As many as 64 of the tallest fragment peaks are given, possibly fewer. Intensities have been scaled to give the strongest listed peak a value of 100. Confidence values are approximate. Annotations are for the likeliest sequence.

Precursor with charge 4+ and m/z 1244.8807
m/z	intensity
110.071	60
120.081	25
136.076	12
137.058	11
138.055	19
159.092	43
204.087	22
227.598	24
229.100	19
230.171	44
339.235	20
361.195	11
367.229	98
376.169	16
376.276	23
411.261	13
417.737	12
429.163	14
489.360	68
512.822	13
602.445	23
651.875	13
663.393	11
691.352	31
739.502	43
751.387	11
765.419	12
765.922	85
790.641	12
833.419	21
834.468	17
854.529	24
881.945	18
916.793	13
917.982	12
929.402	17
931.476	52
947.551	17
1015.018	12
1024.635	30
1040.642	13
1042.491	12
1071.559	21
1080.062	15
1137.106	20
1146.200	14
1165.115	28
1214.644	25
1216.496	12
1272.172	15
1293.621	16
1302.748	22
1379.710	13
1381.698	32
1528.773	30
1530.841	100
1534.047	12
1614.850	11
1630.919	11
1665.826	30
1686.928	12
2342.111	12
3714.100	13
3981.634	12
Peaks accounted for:
| m/z | ion |
|---|---|
| 376.276 | y(1) |
| 489.360 | y(2) |
| 602.445 | y(3) |
| 739.502 | y(4) |
| 854.529 | y(5) |
| 1024.635 | y(7) |
| 512.822 | y(7)^2+ |
| 1302.748 | y(9) |
| 651.875 | y(9)^2+ |
| 1530.841 | y(11) |
| 765.922 | y(11)^2+ |
| 1686.928 | y(13) |
| 367.229 | b(1) |
| 361.195 | b(4)^2+ |
| 834.468 | b(5) |
| 417.737 | b(5)^2+ |
| 947.551 | b(6) |
| 1381.698 | b(10) |
| 691.352 | b(10)^2+ |
| 1528.773 | b(11) |
| 1665.826 | b(12) |
| 833.419 | b(12)^2+ |
| 881.945 | b(13)^2+ |
| 931.476 | b(14)^2+ |
| 1080.062 | b(17)^2+ |
| 1165.115 | b(19)^2+ |
| 1214.644 | b(20)^2+ |
| 1379.710 | b(23)^2+ |
| 339.235 | a(1) |
| 229.100 | int PM |
| 376.169 | int PMF |
| 411.261 | int PSII |
| 110.071 | immonium H |
| 120.081 | immonium F |
| 159.092 | immonium W |
| 230.171 | tag ion |
Candidates, best first:
#1 (+229.16)-HPQELLTSMDFHPVPSIIGVNTDEC(+57.02)GWGVPMFMGLDHIIK(+229.16)	confident
Formula: C219[13C]8H349N53[15N]2O62S4; Precursor error: -0.0 ppm; Matched intensity: 74%; Backbone bonds with an ion: 22 of 39; Species: Mus musculus; Precursor neutral mass: 4975.494 Da; Order not fixed by the main ion series: P2-E4, T7-D10, P15-I17, I18-G19, N21-D23, E24-W27, G28-V29, P30-M31, F32-M33, G34-L35

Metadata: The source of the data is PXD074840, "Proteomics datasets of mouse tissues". This sample is of Mus musculus origin. The sample: strain: C57BL/6N; sex: male and female mixed in TMT set. The peptides come from proteins digested with trypsin. Spectra from Orbitrap Exploris 240, fragmentation method HCD.